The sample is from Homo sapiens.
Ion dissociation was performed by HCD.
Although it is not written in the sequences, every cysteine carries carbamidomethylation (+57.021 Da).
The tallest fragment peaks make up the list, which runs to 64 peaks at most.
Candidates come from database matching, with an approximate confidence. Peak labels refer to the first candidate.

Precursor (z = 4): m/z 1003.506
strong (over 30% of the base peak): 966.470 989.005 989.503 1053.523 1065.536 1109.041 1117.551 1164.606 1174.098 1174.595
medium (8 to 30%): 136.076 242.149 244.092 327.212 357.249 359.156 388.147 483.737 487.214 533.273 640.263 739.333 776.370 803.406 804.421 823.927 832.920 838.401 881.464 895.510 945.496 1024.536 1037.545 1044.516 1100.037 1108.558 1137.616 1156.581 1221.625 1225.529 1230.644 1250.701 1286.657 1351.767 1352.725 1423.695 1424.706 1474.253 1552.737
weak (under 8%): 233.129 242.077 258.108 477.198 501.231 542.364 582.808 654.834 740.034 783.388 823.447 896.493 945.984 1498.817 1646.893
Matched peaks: y3+ +PLK at 357.249 | y5+ +GK at 542.364 | y8+ +SHE at 895.510 | y9+ +E at 1024.536 | y10+ +I at 1137.616 | y11+ +L at 1250.701 | y12+ +T at 1351.767 | y13+ +F at 1498.817 | y14++ +F at 823.447 | y16++ +ED at 945.496 | y17++ +S at 989.005 | y18++ +E at 1053.523 | y19++ +Q at 1117.551 | y20++ +L at 1174.098 | y21++ +I at 1230.644 | y29+++ at 1108.558 | b3+ +GLR at 327.212 | b7+ at 803.406 | b8+ +Y at 966.470 | b8++ at 483.737 | b9+ +V at 1065.536 | b9++ at 533.273 | b10+ +V at 1164.606 | b10++ at 582.808 | b11+ +G at 1221.625 | b12++ +S at 654.834 | b13+ +D at 1423.695 | b14++ +Q at 776.370 | b15++ +I at 832.920 | y18-H2O++ at 1044.516 | y19-NH3++ at 1109.041 | b15-H2O++ at 823.927 | a9+ at 1037.545 | int. QI at 242.149 | int. DQ at 244.092 | int. QE at 258.108 | int. VGSD at 359.156 | int. GSDQ at 388.147 | int. PYTD at 477.198 | int. PYTDY at 640.263 | int. PYTDYV at 739.333 | Imm-Y at 136.076 | y17++ M+1 at 989.503 | y20++ M+1 at 1174.595
Top hit: GLRPYTDYVVGSDQILQESEDFFTLIESHEGKPLK 0.99
Mods: none; Formula: C181H276N44O59; Calculated mass: 4009.9949 Da; Share of listed intensity explained: 82%; Cleavages seen: 24 of 34; Protein: Golgi reassembly-stacking protein 1 (GORASP1, Q9BQQ3); Location: 128-162; Taxon: Homo sapiens